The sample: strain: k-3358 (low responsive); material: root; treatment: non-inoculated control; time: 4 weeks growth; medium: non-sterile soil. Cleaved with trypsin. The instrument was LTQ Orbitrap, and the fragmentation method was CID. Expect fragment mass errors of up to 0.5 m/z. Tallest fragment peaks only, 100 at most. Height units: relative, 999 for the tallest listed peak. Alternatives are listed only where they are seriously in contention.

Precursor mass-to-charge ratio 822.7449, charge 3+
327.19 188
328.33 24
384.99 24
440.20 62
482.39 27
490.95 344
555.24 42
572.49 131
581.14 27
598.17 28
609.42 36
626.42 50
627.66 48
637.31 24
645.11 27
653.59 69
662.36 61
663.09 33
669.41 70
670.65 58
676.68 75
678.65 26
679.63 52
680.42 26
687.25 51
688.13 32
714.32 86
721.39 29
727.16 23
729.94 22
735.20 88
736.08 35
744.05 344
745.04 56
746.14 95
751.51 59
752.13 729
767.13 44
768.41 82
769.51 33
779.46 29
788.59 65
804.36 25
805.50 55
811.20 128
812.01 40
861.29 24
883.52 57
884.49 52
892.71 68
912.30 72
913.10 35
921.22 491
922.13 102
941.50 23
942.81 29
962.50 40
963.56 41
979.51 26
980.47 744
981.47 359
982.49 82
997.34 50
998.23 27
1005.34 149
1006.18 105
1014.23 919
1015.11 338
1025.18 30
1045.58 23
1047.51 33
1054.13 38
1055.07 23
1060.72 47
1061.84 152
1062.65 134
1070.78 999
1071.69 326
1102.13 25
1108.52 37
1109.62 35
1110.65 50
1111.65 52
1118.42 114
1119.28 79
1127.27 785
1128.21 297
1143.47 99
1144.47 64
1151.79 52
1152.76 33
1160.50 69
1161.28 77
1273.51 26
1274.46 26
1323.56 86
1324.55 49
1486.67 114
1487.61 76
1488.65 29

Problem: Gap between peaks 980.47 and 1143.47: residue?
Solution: Observed 163.00, residue mass 163.06, matched to tyrosine (Y).

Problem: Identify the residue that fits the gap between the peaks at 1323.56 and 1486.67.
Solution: The peaks are 163.11 apart, matching tyrosine (Y) with residue mass 163.06.

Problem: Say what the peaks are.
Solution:
- y19++, 1070.78
- y18++, 1014.23
- y20++, 1127.27
- y9, 980.47
- y20+++, 752.13
- y17++, 921.22
- y9 isotope, 981.47
- y9++, 490.95
- b13++, 744.05
- b3, 327.19
- y19-H2O++ or y19-NH3++, 1061.84
- y18-H2O++ or y18-NH3++, 1005.34
- y10++, 572.49
- b13, 1486.67
- y20-H2O++ or y20-NH3++, 1118.42
- y10, 1143.47
- b12, 1323.56
- y19+++ or y13-H2O++, 714.32
- y7, 768.41
- b13 isotope, 1487.61
- y6, 669.41
- b21++, 1160.50
- y10 isotope, 1144.47
- b4, 440.20
- b12++, 662.36
- b5, 626.42
- b12 isotope, 1324.55
- y5, 555.24
- y9-H2O, 962.50
- b10, 1108.52
- y7 isotope, 769.51

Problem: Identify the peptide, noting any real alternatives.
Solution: NVIIWGNHSSSQYPDVNHATVK
Confidence in the match: secure

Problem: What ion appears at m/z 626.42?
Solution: The ion at m/z 626.42 is b5, corresponding to the first 5 residues (NVIIW), charge 1+.

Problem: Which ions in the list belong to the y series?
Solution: y5, y6, y7, y9, y10, y17, y18, y19 and y20.

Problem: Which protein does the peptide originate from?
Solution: Malate dehydrogenase (KIW84_063608, A0A9D5A7Y5, Pisum sativum), residues 181 to 202.

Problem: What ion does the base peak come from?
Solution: The peak at m/z 1070.78 belongs to y19++, i.e. the last 19 residues (IWGNHSSSQYPDVNHATVK), charge 2+.